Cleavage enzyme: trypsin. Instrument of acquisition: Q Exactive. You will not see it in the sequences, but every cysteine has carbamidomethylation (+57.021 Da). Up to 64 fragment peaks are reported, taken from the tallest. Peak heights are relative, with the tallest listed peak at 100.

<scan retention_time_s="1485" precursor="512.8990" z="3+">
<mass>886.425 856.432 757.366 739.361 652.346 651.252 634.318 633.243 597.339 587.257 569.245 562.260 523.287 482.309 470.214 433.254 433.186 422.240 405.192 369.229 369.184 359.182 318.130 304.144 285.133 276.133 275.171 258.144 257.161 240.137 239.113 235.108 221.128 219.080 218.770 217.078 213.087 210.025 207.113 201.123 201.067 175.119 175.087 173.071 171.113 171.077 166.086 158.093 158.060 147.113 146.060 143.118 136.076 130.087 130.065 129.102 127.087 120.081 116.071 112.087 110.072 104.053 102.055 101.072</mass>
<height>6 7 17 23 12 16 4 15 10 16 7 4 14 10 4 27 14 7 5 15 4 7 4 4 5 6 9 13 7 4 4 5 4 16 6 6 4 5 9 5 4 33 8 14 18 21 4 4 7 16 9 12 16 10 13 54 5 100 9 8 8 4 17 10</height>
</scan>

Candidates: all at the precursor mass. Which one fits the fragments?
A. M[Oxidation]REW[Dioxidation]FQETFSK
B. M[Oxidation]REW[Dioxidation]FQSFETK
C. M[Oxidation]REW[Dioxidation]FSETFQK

Choice C (M[Oxidation]REW[Dioxidation]FSETFQK). Matched b and y ions: 6 for A, 6 for B and 9 for C.

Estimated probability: 90%
Identified fragments:
ion	m/z
imm Q	101.07
imm E	102.06
imm M	104.05
imm R-NH3	112.09
imm F	120.08
y1-H2O	129.10
y1-NH3	130.09
y1	147.11
y2-H2O	257.16
y2-NH3	258.14
y2	275.17
b2	304.14
internal SET	318.13
a3	405.19
y3	422.24
b3	433.19
y4	523.29
b4-CH4SO	587.26
b4-H2O	633.24
y5-H2O	634.32
b4	651.25
y6	739.36
y7	886.43